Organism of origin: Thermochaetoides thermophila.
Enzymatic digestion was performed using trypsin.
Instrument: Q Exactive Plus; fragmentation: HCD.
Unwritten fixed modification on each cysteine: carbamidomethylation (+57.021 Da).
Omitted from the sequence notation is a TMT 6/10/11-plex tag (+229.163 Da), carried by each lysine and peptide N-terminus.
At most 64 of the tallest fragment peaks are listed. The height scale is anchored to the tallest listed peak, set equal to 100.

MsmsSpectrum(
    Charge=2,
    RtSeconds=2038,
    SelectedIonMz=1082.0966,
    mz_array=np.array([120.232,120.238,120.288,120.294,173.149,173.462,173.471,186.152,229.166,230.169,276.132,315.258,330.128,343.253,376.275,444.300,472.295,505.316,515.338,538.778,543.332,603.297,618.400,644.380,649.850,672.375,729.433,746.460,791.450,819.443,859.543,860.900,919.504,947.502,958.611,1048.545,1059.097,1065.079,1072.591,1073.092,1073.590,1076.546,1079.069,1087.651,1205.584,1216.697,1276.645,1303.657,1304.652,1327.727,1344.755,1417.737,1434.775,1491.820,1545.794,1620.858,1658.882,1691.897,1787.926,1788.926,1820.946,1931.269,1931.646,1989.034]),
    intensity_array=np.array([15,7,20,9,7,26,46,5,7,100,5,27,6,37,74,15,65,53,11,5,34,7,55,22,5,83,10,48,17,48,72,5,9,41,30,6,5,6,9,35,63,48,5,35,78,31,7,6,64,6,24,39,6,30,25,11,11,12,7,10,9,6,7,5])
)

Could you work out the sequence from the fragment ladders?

The 2+ precursor at m/z 1082.0966 corresponds to a neutral mass of 2162.179 Da.

The y series goes from the C-terminus, and its starting value is water plus a proton (19.018):
y1 376.275: +357.257 = K(+229.16)
y2 505.316: +129.041 = E
y3 618.400: +113.084 = L/I
y4 746.460: +128.060 = Q
y5 859.543: +113.083 = L/I
y6 958.611: +99.068 = V
y7 1087.651: +129.040 = E
y8 1216.697: +129.046 = E
y9 1344.755: +128.058 = Q
y10 1491.820: +147.065 = F
y11 1620.858: +129.038 = E
y12 1691.897: +71.039 = A
y13 1820.946: +129.049 = E
What is left from the last y ion to MH+: 342.24 = L/I with the terminal +229.16

Reading from the N-terminal end, the b series starts at a proton (1.007):
b1 343.253: +342.246 = L/I with the terminal +229.16
b2 472.295: +129.042 = E
b3 543.332: +71.037 = A
b4 672.375: +129.043 = E
b5 819.443: +147.068 = F
b6 947.502: +128.059 = Q
b7 1076.546: +129.044 = E
b8 1205.584: +129.038 = E
b9 1304.652: +99.068 = V
b10 1417.737: +113.085 = L/I
b11 1545.794: +128.057 = Q
b12 1658.882: +113.088 = L/I
b13 1787.926: +129.044 = E
Interval from the last b ion to the full peptide (MH+ less H2O): 357.25 = K(+229.16)

The peptide LEAEFQEEVLQLEK is the match, with a theoretical mass of 2162.188 Da. The steps do not tell L from I, so the letters chosen there are not shown by the ladders.

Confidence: 99%
Marked peaks: 376.28: y1; 505.32: y2; 618.40: y3; 746.46: y4; 859.54: y5; 958.61: y6; 1087.65: y7; 1216.70: y8; 1344.76: y9; 1491.82: y10; 1620.86: y11; 1691.90: y12; 1820.95: y13; 343.25: b1; 472.30: b2; 543.33: b3; 672.38: b4; 819.44: b5; 947.50: b6; 1076.55: b7; 1205.58: b8; 1304.65: b9; 1417.74: b10; 1545.79: b11; 1658.88: b12; 1787.93: b13; 729.43: y4-NH3; 1327.73: y9-NH3; 315.26: a1; 444.30: a2; 515.34: a3; 644.38: a4; 791.45: a5; 919.50: a6; 1048.55: a7; 1073.09: prec-H2O²⁺; 1073.59: prec-NH3²⁺; 276.13: internal FQ; 330.13: internal EAE; 230.17: cleaved tag; 1788.93: b13 M+1